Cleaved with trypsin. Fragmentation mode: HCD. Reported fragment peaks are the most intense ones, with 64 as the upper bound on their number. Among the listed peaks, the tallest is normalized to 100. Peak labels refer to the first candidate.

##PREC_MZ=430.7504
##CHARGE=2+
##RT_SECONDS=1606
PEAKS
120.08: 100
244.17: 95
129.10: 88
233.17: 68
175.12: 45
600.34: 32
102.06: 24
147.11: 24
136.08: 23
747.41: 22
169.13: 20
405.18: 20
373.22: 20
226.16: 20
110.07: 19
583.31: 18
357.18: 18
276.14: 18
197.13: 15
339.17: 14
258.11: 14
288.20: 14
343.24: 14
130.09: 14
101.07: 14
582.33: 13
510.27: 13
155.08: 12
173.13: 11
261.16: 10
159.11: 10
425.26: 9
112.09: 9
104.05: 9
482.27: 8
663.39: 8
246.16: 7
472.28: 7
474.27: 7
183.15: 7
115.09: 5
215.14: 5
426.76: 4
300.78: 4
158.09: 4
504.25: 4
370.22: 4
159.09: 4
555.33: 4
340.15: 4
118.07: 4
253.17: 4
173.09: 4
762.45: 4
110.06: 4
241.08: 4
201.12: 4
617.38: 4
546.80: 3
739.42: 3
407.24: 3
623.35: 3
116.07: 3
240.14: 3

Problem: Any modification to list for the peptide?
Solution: Modifications to report: none.

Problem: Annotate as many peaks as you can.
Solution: 147.11 -> y1 | 244.17 -> y2 | 343.24 -> y3 | 472.28 -> y4 | 600.34 -> y5 | 747.41 -> y6 | 261.16 -> b2 | 129.10 -> y1-18 | 130.09 -> y1-17 | 226.16 -> y2-18 | 582.33 -> y5-18 | 583.31 -> y5-17 | 233.17 -> a2 | 169.13 -> int. VP-28 | 197.13 -> int. VP | 258.11 -> int. QE | 276.14 -> int. FQ | 339.17 -> int. QEV-18 | 357.18 -> int. QEV | 405.18 -> int. FQE | 504.25 -> int. FQEV | 101.07 -> imm. Q | 102.06 -> imm. E | 120.08 -> imm. F

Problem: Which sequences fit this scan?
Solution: LFQEVPK
P(correct): 99%